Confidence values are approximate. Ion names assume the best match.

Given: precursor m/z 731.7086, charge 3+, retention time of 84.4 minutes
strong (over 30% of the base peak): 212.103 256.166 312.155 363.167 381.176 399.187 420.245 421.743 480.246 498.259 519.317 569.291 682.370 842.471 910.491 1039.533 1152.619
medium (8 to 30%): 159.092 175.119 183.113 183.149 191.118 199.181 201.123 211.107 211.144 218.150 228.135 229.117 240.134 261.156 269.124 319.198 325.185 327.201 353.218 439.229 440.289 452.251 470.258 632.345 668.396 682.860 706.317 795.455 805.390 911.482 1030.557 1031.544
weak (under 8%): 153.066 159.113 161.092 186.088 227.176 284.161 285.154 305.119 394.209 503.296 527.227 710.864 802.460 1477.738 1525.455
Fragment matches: 218.150 = y(2); 319.198 = y(3); 420.245 = y(4); 519.317 = y(5); 682.370 = y(6); 795.455 = y(7); 910.491 = y(8); 1039.533 = y(9); 1152.619 = y(10); 710.864 = y(13)++; 1477.738 = y(14); 211.107 = b(2); 312.155 = b(3); 399.187 = b(4); 498.259 = b(5); 569.291 = b(6); 201.123 = y(2)-NH3; 381.176 = b(4)-H2O; 480.246 = b(5)-H2O; 183.113 = a(2); 284.161 = a(3); 470.258 = a(5); 212.103 = internal-PN; 228.135 = internal-NL; 229.117 = internal-DL; 269.124 = internal-GPN; 325.185 = internal-PNL
Proposed peptide: [Gln->pyro-Glu]-QVTSVAFGGPNLEDLYVTTAK (0.99)
Modifications: cyclisation to pyroglutamate on the N-terminus; Calculated mass: 2192.1001 Da; Backbone bonds with an ion: 16 of 20; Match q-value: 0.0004; Source protein: Regucalcin (PSYICH_LOCUS5830, A0A9P0G9P1); Position in protein: 281-301; Species: Psylliodes chrysocephalus; Order taken from the database: Q1-V2, G9-N11, A20-K21

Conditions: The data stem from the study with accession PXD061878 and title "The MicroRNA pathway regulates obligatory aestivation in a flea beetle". Organism(s): Psylliodes chrysocephalus. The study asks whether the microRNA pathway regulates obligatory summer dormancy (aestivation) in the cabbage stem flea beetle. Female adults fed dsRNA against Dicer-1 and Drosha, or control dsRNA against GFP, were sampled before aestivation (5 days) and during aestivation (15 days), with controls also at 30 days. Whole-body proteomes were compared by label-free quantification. Recorded for this sample: material: whole body, adult females (pool of 4). Digestion of the proteins employed trypsin. The mass spectrometer used was Q Exactive, with HCD as the fragmentation method.